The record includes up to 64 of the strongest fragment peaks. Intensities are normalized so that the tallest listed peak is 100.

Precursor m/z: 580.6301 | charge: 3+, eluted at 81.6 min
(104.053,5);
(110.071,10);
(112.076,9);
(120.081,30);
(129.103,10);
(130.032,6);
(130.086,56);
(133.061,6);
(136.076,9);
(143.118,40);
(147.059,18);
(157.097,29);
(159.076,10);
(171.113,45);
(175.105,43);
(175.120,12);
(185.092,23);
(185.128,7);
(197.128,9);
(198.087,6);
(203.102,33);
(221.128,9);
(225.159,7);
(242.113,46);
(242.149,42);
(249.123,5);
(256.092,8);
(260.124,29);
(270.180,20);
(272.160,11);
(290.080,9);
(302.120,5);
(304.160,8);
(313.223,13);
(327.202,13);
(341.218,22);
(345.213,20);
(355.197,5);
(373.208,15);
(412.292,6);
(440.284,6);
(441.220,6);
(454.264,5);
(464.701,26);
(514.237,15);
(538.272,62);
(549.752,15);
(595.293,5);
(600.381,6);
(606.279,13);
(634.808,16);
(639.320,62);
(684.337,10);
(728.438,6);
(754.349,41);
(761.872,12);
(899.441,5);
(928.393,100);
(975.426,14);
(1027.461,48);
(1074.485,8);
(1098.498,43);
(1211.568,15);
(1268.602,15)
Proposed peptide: TTGLVGLAVC(pam)DTPHER
How sure: strong, 90%
Precursor error: +0.7 ppm
Matched intensity: 76%
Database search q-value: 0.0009
Species: Mus musculus
Stretches of unproven order: G6-L7
Explained peaks: 110.071 is imm(H), 129.103 is int(VG-CO), 143.118 is int(GL-CO), 157.097 is int(VG), 159.076 is int(TG), 171.113 is int(GL), 175.105 is a2+, 175.120 is y1+, 185.092 is b2-H2O+, 185.128 is int(LA), 203.102 is b2+, 242.113 is b3-H2O+, 242.149 is int(GLA), 260.124 is b3+, 270.180 is int(GLV), 272.160 is int(TGL), 290.080 is int(C(pam)D), 304.160 is y2+, 327.202 is int(GLVG), 341.218 is int(VGLA), 345.213 is a4+, 355.197 is b4-H2O+, 373.208 is b4+, 441.220 is y3+, 454.264 is b5-H2O+, 464.701 is y7++, 514.237 is y8++, 538.272 is y4+, 549.752 is y9++, 634.808 is y11++, 639.320 is y5+, 684.337 is y12++, 754.349 is y6+, 928.393 is y7+, 1027.461 is y8+, 1098.498 is y9+, 1268.602 is y11+

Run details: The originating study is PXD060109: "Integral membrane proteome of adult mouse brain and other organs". Organism: Mus musculus. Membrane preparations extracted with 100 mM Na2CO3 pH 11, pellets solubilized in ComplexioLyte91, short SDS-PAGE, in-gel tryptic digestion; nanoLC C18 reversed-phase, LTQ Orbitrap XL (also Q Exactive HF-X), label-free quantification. Conditions of this sample: genotype: wild type; material: heart; extract: integral membrane fraction (carbonate-extracted); time: adult. The protein sample was treated with trypsin for digestion.